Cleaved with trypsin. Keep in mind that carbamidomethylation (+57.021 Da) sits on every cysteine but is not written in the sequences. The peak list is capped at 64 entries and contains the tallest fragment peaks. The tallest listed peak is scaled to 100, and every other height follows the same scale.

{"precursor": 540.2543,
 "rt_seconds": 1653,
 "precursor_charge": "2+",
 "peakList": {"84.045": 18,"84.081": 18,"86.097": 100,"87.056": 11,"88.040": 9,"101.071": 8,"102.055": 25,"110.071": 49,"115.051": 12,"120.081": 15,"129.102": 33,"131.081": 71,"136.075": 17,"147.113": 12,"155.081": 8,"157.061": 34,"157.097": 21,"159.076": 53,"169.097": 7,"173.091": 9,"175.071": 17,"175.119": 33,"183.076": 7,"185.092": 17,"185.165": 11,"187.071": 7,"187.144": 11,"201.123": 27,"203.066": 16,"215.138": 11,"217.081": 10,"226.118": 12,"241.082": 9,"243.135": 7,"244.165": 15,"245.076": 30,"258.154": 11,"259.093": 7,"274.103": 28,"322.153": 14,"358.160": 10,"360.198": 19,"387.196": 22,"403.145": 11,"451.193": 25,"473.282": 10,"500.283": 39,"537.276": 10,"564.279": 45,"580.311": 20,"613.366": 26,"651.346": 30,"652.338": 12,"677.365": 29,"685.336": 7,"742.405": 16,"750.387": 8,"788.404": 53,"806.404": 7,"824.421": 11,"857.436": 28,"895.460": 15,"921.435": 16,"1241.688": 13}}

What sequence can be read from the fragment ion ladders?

The precursor, m/z 540.2543 with charge state 2+, has neutral mass 1078.494 Da.

y series | from C-terminus | start H2O + H+ (19.018):
y1 175.119: +156.101 = R
y2 322.153: +147.034 = M(+15.99)
y3 451.193: +129.040 = E
y4 564.279: +113.086 = L/I
y5 677.365: +113.086 = L/I
y6 806.404: +129.039 = E
y7 921.435: +115.031 = D
From the last y ion to the intact peptide (MH+): 158.07 = tentatively A + S, or G + T, order unknown

Take a proton (1.007) as the start and read the b series from the N-terminus:
b2 159.076: +158.069 = tentatively A + S, or G + T, order unknown
b3 274.103: +115.027 = D
b4 403.145: +129.042 = E

Sequence with mass gaps: [158.069]DELLEM[Oxidation]R. Each L may be isoleucine.

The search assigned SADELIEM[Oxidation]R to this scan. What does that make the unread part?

SA weighs 158.069, for the gap of 158.069.
The whole peptide comes to 1078.496 Da, against 1078.494 measured.

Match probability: 99%
Fragment assignments: immonium E-H2O 84.045; immonium L/I 86.097; immonium D 88.040; immonium E 102.055; a2 131.081; b2 159.076; y1 175.119; y2-CH4SO 258.154; b3 274.103; y2 322.153; int(DEL) 358.160; y3-CH4SO 387.196; b4 403.145; y3 451.193; y4-CH4SO 500.283; y4 564.279; y5-CH4SO 613.366; y5 677.365; y6-CH4SO 742.405; y6-H2O 788.404; y6 806.404; y7-CH4SO 857.436; y7 921.435